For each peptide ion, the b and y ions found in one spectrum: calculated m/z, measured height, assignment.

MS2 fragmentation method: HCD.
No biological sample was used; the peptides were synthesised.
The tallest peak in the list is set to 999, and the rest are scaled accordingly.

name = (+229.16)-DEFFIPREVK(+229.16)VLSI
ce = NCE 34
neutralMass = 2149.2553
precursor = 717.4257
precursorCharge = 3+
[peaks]
m_z = 132.102, abundance = 50, annotation = y1;
m_z = 219.134, abundance = 150, annotation = y2;
m_z = 332.218, abundance = 60, annotation = y3;
m_z = 345.197, abundance = 450, annotation = b1;
m_z = 474.240, abundance = 470, annotation = b2;
m_z = 567.811, abundance = 230, annotation = b7++;
m_z = 621.308, abundance = 619, annotation = b3;
m_z = 632.332, abundance = 140, annotation = b8++;
m_z = 635.408, abundance = 500, annotation = y9++;
m_z = 691.950, abundance = 110, annotation = y10++;
m_z = 765.484, abundance = 140, annotation = y11++;
m_z = 768.377, abundance = 999, annotation = b4;
m_z = 788.544, abundance = 120, annotation = y5;
m_z = 839.019, abundance = 559, annotation = y12++;
m_z = 881.461, abundance = 699, annotation = b5;
m_z = 903.540, abundance = 529, annotation = y13++;
m_z = 1016.655, abundance = 150, annotation = y7

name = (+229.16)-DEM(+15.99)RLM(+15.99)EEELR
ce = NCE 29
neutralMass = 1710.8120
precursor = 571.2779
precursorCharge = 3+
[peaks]
m_z = 175.119, abundance = 250, annotation = y1;
m_z = 288.203, abundance = 999, annotation = y2;
m_z = 345.197, abundance = 160, annotation = b1;
m_z = 389.192, abundance = 50, annotation = b4++;
m_z = 411.687, abundance = 10, annotation = y6++;
m_z = 417.246, abundance = 60, annotation = y3;
m_z = 445.734, abundance = 10, annotation = b5++;
m_z = 468.229, abundance = 20, annotation = y7++;
m_z = 474.240, abundance = 270, annotation = b2;
m_z = 546.288, abundance = 140, annotation = y4;
m_z = 583.773, abundance = 40, annotation = b7++;
m_z = 619.797, abundance = 90, annotation = y9++;
m_z = 648.294, abundance = 50, annotation = b8++;
m_z = 675.331, abundance = 70, annotation = y5;
m_z = 684.318, abundance = 30, annotation = y10++;
m_z = 712.815, abundance = 320, annotation = b9++;
m_z = 769.357, abundance = 50, annotation = b10++;
m_z = 822.366, abundance = 20, annotation = y6;
m_z = 935.450, abundance = 10, annotation = y7

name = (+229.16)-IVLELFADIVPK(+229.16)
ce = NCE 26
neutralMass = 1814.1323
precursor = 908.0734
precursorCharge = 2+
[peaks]
m_z = 442.323, abundance = 240, annotation = b2;
m_z = 473.328, abundance = 999, annotation = y2;
m_z = 572.397, abundance = 150, annotation = y3;
m_z = 684.449, abundance = 280, annotation = b4;
m_z = 685.481, abundance = 320, annotation = y4;
m_z = 797.533, abundance = 350, annotation = b5;
m_z = 800.508, abundance = 190, annotation = y5;
m_z = 871.545, abundance = 200, annotation = y6;
m_z = 944.602, abundance = 220, annotation = b6;
m_z = 1015.639, abundance = 110, annotation = b7;
m_z = 1018.613, abundance = 270, annotation = y7;
m_z = 1130.666, abundance = 250, annotation = b8;
m_z = 1243.750, abundance = 180, annotation = b9;
m_z = 1342.818, abundance = 490, annotation = b10

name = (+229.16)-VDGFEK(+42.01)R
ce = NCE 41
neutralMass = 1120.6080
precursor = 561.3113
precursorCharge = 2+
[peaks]
m_z = 175.119, abundance = 549, annotation = y1;
m_z = 311.171, abundance = 30, annotation = y4++;
m_z = 329.239, abundance = 180, annotation = b1;
m_z = 345.224, abundance = 420, annotation = y2;
m_z = 444.266, abundance = 390, annotation = b2;
m_z = 474.267, abundance = 40, annotation = y3;
m_z = 501.287, abundance = 250, annotation = b3;
m_z = 621.336, abundance = 30, annotation = y4;
m_z = 648.355, abundance = 330, annotation = b4;
m_z = 678.357, abundance = 999, annotation = y5;
m_z = 777.398, abundance = 310, annotation = b5;
m_z = 793.384, abundance = 230, annotation = y6

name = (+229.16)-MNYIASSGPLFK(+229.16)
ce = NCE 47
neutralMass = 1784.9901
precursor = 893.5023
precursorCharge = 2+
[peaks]
m_z = 361.211, abundance = 579, annotation = b1;
m_z = 376.276, abundance = 350, annotation = y1;
m_z = 475.254, abundance = 999, annotation = b2;
m_z = 523.344, abundance = 210, annotation = y2;
m_z = 636.428, abundance = 20, annotation = y3;
m_z = 638.317, abundance = 539, annotation = b3;
m_z = 733.481, abundance = 60, annotation = y4;
m_z = 751.401, abundance = 180, annotation = b4;
m_z = 790.502, abundance = 40, annotation = y5;
m_z = 822.438, abundance = 90, annotation = b5;
m_z = 877.534, abundance = 30, annotation = y6;
m_z = 909.470, abundance = 40, annotation = b6;
m_z = 964.567, abundance = 20, annotation = y7;
m_z = 996.502, abundance = 10, annotation = b7;
m_z = 1053.524, abundance = 30, annotation = b8

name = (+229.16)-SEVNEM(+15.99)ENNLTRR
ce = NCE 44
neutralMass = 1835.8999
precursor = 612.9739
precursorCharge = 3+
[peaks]
m_z = 166.114, abundance = 80, annotation = y2++;
m_z = 175.119, abundance = 769, annotation = y1;
m_z = 216.638, abundance = 20, annotation = y3++;
m_z = 273.180, abundance = 60, annotation = y4++;
m_z = 317.202, abundance = 180, annotation = b1;
m_z = 330.201, abundance = 60, annotation = y5++;
m_z = 331.220, abundance = 30, annotation = y2;
m_z = 387.222, abundance = 350, annotation = y6++;
m_z = 432.268, abundance = 60, annotation = y3;
m_z = 446.245, abundance = 999, annotation = b2;
m_z = 451.744, abundance = 110, annotation = y7++;
m_z = 545.313, abundance = 659, annotation = b3;
m_z = 659.356, abundance = 699, annotation = b4;
m_z = 773.438, abundance = 50, annotation = y6;
m_z = 788.399, abundance = 410, annotation = b5;
m_z = 902.480, abundance = 20, annotation = y7;
m_z = 935.434, abundance = 10, annotation = b6

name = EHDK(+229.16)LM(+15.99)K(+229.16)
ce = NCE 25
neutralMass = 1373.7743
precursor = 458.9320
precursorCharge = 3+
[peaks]
m_z = 267.109, abundance = 340, annotation = b2;
m_z = 370.200, abundance = 270, annotation = b4++;
m_z = 376.276, abundance = 420, annotation = y1;
m_z = 382.136, abundance = 110, annotation = b3;
m_z = 426.742, abundance = 260, annotation = b5++;
m_z = 497.330, abundance = 430, annotation = y4++;
m_z = 500.260, abundance = 150, annotation = b6++;
m_z = 523.311, abundance = 370, annotation = y2;
m_z = 554.844, abundance = 999, annotation = y5++;
m_z = 636.395, abundance = 270, annotation = y3

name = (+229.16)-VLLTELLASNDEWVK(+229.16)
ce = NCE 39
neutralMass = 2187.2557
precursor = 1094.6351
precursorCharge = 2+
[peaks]
m_z = 329.239, abundance = 999, annotation = b1;
m_z = 376.276, abundance = 799, annotation = y1;
m_z = 442.323, abundance = 929, annotation = b2;
m_z = 475.344, abundance = 360, annotation = y2;
m_z = 555.407, abundance = 519, annotation = b3;
m_z = 656.454, abundance = 290, annotation = b4;
m_z = 661.423, abundance = 270, annotation = y3;
m_z = 785.497, abundance = 669, annotation = b5;
m_z = 790.466, abundance = 230, annotation = y4;
m_z = 898.581, abundance = 460, annotation = b6;
m_z = 905.493, abundance = 60, annotation = y5;
m_z = 1011.665, abundance = 210, annotation = b7;
m_z = 1019.536, abundance = 60, annotation = y6;
m_z = 1082.702, abundance = 100, annotation = b8;
m_z = 1106.568, abundance = 110, annotation = y7;
m_z = 1169.734, abundance = 20, annotation = b9;
m_z = 1177.605, abundance = 120, annotation = y8;
m_z = 1290.689, abundance = 60, annotation = y9;
m_z = 1398.804, abundance = 30, annotation = b11;
m_z = 1403.773, abundance = 40, annotation = y10;
m_z = 1527.847, abundance = 30, annotation = b12;
m_z = 1532.816, abundance = 20, annotation = y11;
m_z = 1633.864, abundance = 30, annotation = y12;
m_z = 1746.948, abundance = 20, annotation = y13;
m_z = 1860.032, abundance = 10, annotation = y14